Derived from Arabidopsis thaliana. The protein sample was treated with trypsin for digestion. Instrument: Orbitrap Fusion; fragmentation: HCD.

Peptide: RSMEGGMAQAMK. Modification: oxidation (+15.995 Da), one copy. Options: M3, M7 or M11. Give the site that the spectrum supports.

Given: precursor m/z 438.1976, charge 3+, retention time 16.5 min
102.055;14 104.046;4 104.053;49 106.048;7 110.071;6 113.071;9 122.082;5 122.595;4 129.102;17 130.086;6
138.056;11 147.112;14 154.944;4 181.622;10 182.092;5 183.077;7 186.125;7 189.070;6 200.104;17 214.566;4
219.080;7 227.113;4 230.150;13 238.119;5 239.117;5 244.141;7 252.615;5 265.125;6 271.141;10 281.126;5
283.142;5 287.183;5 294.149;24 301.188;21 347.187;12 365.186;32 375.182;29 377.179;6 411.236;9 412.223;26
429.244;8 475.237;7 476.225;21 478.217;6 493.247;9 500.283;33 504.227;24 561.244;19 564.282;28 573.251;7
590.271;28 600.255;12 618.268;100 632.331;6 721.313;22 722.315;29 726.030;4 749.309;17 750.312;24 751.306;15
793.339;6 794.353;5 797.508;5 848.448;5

Compatible with y(2) at 294.149, y(3) at 365.186 and y(5) at 564.282: M11. Not compatible: M7. With the modification on M11 there is a fit to y(3) at 365.186, b(3) at 375.182 and b(6) at 618.268; with it on M3 there is not. The modification sits at M11, so the peptide is RSMEGGMAQAM(ox)K.

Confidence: 0.99
Ion assignments: 147.112 is y(1), 294.149 is y(2), 365.186 is y(3), 493.247 is y(4), 564.282 is y(5), 244.141 is b(2), 375.182 is b(3), 504.227 is b(4), 252.615 is b(4)++, 561.244 is b(5), 281.126 is b(5)++, 618.268 is b(6), 749.309 is b(7), 129.102 is y(1)-H2O, 130.086 is y(1)-NH3, 230.150 is y(2)-CH4SO, 301.188 is y(3)-CH4SO, 429.244 is y(4)-CH4SO, 475.237 is y(4)-H2O, 500.283 is y(5)-CH4SO, 227.113 is b(2)-NH3, 600.255 is b(6)-H2O, 347.187 is a(3), 590.271 is a(6), 721.313 is a(7), 189.070 is int GM, 200.104 is int AQ, 219.080 is int SM, 271.141 is int AQA, 102.055 is immonium E, 104.053 is immonium M